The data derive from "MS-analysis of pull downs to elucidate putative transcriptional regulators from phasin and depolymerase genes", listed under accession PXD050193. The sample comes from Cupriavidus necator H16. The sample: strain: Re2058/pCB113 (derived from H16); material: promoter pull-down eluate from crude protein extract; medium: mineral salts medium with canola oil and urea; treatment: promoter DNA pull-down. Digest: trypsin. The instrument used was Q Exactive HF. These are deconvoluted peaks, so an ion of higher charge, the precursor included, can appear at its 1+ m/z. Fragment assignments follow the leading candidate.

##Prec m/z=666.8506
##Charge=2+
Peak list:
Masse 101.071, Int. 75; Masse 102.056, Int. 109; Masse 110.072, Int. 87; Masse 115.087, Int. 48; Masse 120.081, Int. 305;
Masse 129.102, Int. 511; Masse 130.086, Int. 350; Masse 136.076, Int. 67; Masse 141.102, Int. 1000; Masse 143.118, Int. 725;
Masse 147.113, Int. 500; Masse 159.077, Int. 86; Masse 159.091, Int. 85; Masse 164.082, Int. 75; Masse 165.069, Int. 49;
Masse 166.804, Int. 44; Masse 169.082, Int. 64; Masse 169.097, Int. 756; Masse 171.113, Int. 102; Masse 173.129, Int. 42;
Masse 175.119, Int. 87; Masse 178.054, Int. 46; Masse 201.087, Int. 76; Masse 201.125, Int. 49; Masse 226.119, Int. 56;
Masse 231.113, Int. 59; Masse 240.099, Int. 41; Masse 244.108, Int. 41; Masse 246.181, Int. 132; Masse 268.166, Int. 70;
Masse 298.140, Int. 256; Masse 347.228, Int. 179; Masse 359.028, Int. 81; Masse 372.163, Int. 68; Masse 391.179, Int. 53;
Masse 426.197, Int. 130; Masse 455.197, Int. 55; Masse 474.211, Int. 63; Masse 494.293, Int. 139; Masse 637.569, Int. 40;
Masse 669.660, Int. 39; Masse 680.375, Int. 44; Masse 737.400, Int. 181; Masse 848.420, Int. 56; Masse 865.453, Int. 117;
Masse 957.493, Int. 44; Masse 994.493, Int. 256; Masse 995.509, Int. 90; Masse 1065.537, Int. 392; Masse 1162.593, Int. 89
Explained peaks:
147.113 → y1
246.181 → y2
347.228 → y3
494.293 → y4
680.375 → y5
737.400 → y6
865.453 → y7
994.493 → y8
1065.537 → y9
1162.593 → y10
171.113 → b2
268.166 → b3
129.102 → y1-H2O
130.086 → y1-NH3
848.420 → y7-NH3
143.118 → a2
141.102 → int(PA-CO)
169.097 → int(PA)
173.129 → int(TV-CO)
201.087 → int(AE)
201.125 → int(TV)
244.108 → int(GW)
298.140 → int(PAE)
391.179 → int(GWF)
426.197 → int(PAEQ)
101.071 → imm(Q)
102.056 → imm(E)
120.081 → imm(F)
159.091 → imm(W)
Peptide call: GLPAEQGWFTVK
Match probability: 0.99
Modifications: none | Precursor error: -0.6 ppm | Intensity explained: 84% | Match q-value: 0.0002 | Protein's organism: Cupriavidus necator | Measured neutral mass: 1331.687 Da | Residues the ladder does not order: G1-L2